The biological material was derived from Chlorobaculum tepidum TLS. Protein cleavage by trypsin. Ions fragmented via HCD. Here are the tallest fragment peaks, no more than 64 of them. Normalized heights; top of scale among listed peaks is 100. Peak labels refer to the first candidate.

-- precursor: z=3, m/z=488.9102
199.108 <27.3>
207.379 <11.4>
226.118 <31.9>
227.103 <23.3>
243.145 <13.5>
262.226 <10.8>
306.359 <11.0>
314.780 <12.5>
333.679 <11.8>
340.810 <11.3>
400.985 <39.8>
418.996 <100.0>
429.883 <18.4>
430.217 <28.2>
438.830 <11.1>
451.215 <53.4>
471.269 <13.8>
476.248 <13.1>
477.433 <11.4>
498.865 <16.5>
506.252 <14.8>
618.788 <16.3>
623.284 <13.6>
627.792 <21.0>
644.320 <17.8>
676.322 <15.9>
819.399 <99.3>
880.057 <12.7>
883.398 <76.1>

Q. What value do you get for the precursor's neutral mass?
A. Neutral mass: 1463.709 Da; formula: (m/z − 1.00728) × 3.

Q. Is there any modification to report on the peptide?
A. Yes. On the peptide: oxidation on M8.

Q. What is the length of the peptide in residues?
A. The peptide is 12 residues long.

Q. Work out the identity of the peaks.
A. 476.248 y4, 623.284 y5, 883.398 y7, 506.252 y8^2+, 627.792 y10^2+, 676.322 y11^2+, 451.215 y11^3+, 819.399 y7-CH4SO, 618.788 y10-H2O^2+, 644.320 y11-CH4SO^2+

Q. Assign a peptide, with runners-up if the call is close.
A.
  LPENKPYM[Oxidation]DSVR: confident, 99%